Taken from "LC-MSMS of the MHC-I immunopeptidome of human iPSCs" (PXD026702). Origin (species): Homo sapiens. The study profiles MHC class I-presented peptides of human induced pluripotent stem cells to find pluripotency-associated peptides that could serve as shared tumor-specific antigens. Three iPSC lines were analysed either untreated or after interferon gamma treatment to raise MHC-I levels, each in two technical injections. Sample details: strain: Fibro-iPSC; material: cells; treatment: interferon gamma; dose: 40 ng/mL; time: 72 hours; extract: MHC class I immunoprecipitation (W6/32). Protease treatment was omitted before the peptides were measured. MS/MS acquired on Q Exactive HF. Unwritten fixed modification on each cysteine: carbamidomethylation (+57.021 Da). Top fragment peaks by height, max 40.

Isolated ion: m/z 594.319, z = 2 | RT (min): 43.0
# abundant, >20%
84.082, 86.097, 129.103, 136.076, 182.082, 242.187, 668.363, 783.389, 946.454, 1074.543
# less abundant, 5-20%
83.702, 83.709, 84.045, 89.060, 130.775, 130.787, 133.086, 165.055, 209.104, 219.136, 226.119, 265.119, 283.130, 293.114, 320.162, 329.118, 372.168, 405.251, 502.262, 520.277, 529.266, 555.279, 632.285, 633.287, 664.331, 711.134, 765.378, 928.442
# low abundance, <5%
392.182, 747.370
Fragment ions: 182.082 is y1; 283.130 is y2; 555.279 is y5; 668.363 is y6; 783.389 is y7; 946.454 is y8; 1074.543 is y9; 242.187 is b2; 405.251 is b3; 520.277 is b4; 265.119 is y2-H2O; 765.378 is y7-H2O; 928.442 is y8-H2O; 529.266 is y9-NH3++; 502.262 is b4-H2O; 392.182 is internal YDL; 84.082 is immonium K-NH3; 86.097 is immonium L/I; 136.076 is immonium Y
Candidate: IKYDLKGSTY
Reliability: 99%
Molecular formula: C55H86N12O17 | Calculated monoisotopic mass: 1186.6234 Da | Explained intensity: 61% | Bond coverage: 7 of 9 | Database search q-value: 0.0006 | Precursor neutral mass: 1186.623 Da | Residues the ladder does not order: K6-S8